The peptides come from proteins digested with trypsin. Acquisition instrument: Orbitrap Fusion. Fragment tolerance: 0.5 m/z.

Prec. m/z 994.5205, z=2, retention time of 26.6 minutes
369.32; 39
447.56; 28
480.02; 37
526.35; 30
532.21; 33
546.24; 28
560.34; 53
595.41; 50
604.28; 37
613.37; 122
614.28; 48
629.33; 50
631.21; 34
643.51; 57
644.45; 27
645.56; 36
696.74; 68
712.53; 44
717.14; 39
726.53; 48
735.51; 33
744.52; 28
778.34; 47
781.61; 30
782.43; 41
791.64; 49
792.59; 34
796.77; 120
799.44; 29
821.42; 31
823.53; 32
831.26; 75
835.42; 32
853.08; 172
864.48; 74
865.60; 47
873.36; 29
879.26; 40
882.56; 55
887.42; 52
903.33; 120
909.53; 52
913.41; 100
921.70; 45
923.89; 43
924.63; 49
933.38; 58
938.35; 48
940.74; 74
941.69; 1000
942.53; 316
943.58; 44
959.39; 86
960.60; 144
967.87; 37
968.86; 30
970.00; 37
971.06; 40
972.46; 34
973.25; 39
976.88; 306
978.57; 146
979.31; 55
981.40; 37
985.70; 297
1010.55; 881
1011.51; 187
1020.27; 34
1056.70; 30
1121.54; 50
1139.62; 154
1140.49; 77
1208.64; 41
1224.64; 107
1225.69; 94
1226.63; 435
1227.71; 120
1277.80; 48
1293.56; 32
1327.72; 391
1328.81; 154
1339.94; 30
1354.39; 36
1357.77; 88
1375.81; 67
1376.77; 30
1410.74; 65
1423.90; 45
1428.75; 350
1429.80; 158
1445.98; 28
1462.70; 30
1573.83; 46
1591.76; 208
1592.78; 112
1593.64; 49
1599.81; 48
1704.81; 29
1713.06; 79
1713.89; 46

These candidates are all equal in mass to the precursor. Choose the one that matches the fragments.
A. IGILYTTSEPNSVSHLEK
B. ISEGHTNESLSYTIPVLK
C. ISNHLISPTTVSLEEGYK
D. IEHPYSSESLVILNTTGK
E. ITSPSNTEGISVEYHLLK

The answer is A, IGILYTTSEPNSVSHLEK. How many b and y ions does each candidate match? 23 for A, 4 for B, 5 for C, 7 for D and 5 for E.

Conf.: very high
Annotation:
1010.55	y9
1226.63	y11
1327.72	y12
1428.75	y13
985.70	precursor-H2O++
1591.76	y14
1011.51	y9 M+1
853.08	y15++
1429.80	y13 M+1
1139.62	y10
1328.81	y12 M+1
978.57	b9
960.60	b9-H2O
613.37	y5
1227.71	y11 M+1
796.77	y14++
1592.78	y14 M+1
913.41	y8
1357.77	b13-H2O
1713.06	b16
1140.49	y10 M+1
1375.81	b13
1410.74	y13-H2O
643.51	b6-H2O
560.34	b5
909.53	y16++
595.41	y5-H2O
1121.54	y10-H2O
1599.81	b15
614.28	y5 M+1
1713.89	b16 M+1
1573.83	y14-H2O
712.53	y6
1208.64	y11-H2O
782.43	y7-NH3
369.32	a4
821.42	a8
1376.77	b13 M+1
526.35	y4
1462.70	b14
799.44	y7
1704.81	y15
744.52	b7-H2O